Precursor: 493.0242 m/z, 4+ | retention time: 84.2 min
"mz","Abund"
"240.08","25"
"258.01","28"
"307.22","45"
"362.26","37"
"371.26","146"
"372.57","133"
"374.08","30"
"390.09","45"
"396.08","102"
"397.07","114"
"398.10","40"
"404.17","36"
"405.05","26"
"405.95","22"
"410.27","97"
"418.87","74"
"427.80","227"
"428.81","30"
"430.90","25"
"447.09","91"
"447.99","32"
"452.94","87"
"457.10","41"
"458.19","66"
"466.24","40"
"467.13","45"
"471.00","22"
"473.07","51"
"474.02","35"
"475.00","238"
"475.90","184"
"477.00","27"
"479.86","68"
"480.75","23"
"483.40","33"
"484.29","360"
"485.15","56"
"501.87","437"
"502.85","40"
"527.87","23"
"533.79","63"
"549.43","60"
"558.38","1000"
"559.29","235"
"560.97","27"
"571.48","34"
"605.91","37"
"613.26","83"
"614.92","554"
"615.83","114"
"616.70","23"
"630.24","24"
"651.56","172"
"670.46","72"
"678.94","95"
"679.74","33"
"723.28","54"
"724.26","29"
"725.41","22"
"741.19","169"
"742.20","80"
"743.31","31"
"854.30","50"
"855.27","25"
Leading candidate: QEIIEQLLSNIFHKEK [very high, 99%]
PTMs: none
Chemical formula: C89H145N23O27
Intensity explained: 57%
Backbone bonds with an ion: 6 of 15
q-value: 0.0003
Interpreted peaks: 240.08 b2-H2O; 371.26 b3; 372.57 y9+++; 404.17 y3; 410.27 y10+++; 427.80 b7++; 452.94 y11+++; 484.29 b4 or b8++; 501.87 y8++; 558.38 y9++; 613.26 b5; 614.92 y10++; 678.94 y11++; 741.19 b6; 742.20 b6 M+1; 854.30 b7; 855.27 b7 M+1

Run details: Proteins were subjected to digestion with trypsin. Peptide fragmentation: CID. Expect fragment mass errors of up to 0.5 m/z.